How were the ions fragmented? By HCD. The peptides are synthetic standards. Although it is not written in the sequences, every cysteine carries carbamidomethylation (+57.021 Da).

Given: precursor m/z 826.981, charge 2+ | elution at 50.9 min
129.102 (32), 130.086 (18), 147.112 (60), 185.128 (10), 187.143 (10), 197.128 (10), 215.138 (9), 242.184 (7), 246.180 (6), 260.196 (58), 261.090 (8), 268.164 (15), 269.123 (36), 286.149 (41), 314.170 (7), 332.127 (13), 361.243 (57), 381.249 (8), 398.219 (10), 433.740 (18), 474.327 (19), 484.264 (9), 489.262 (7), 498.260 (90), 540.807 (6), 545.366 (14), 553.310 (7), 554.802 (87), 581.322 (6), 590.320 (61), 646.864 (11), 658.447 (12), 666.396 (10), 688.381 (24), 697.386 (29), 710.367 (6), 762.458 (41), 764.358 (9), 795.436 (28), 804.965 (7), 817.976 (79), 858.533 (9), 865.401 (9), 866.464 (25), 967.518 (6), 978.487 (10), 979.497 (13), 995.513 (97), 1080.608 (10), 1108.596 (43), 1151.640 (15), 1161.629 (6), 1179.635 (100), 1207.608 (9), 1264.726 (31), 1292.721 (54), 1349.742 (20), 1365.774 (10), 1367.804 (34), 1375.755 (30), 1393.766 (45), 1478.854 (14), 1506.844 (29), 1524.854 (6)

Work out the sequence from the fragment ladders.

The precursor's neutral mass is 1651.947 Da, given m/z 826.981 and charge 2+.

Take water plus a proton (19.018) as the start and read the y series from the C-terminus:
y1 147.112: +128.094 = K
y2 260.196: +113.084 = L/I
y3 361.243: +101.047 = T
y4 474.327: +113.084 = L/I
y5 545.366: +71.039 = A
y6 658.447: +113.081 = L/I
y8 858.533: +200.086 = tentatively A + E, order unknown
y 1367.804: +509.271 = unidentified residues
Beyond the last y ion, up to the whole peptide (MH+): 285.15 = tentatively E + R, or V + W, order unknown

Reading from the N-terminal end, the b series starts at a proton (1.007):
b2 286.149: +285.142 = tentatively E + R, or V + W, order unknown
b 553.310: +267.161 = unidentified residues
b 666.396: +113.086 = L/I
b 795.436: +129.040 = E
b 866.464: +71.028 = A
b 995.513: +129.049 = E
b 1108.596: +113.083 = L/I
b 1179.635: +71.039 = A
b 1292.721: +113.086 = L/I
b 1393.766: +101.045 = T
b 1506.844: +113.078 = L/I
Final b -> MH+ less water: 128.10 = K

Reading, N- to C-terminus: [285.142][267.161]LEAELALTLK (unresolved stretches are given as masses). I and L are not distinguished.

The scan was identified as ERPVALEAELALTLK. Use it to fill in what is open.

ER accounts for the 285.142 gap (calc. 285.144).
PVA accounts for the 267.161 gap (calc. 267.158).
Peptide mass: 1651.951 Da (calculated).

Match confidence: 0.99
Fragment assignments:
mz,ion
129.102,y1-H2O
130.086,y1-NH3
147.112,y1
185.128,int(AL)
187.143,int(LT-CO)
197.128,int(PV)
215.138,int(LT)
242.184,y2-H2O
260.196,y2
268.164,int(PVA)
269.123,b2-NH3
286.149,b2
314.170,int(ALE)
361.243,y3
381.249,int(PVAL)
398.219,b7²⁺
433.740,b8²⁺
474.327,y4
489.262,b9-H2O²⁺
498.260,b9²⁺
545.366,y5
553.310,b5
554.802,b10²⁺
581.322,b11-H2O²⁺
590.320,b11²⁺
646.864,b12²⁺
658.447,y6
666.396,b6
688.381,b13-H2O²⁺
697.386,b13²⁺
762.458,y14²⁺
795.436,b7
817.976,p-H2O²⁺
858.533,y8
866.464,b8
967.518,a9
978.487,b9-NH3
995.513,b9
1080.608,a10
1108.596,b10
1151.640,a11
1161.629,b11-H2O
1179.635,b11
1264.726,a12
1292.721,b12
1365.774,a13
1367.804,y13
1375.755,b13-H2O
1393.766,b13
1478.854,a14
1506.844,b14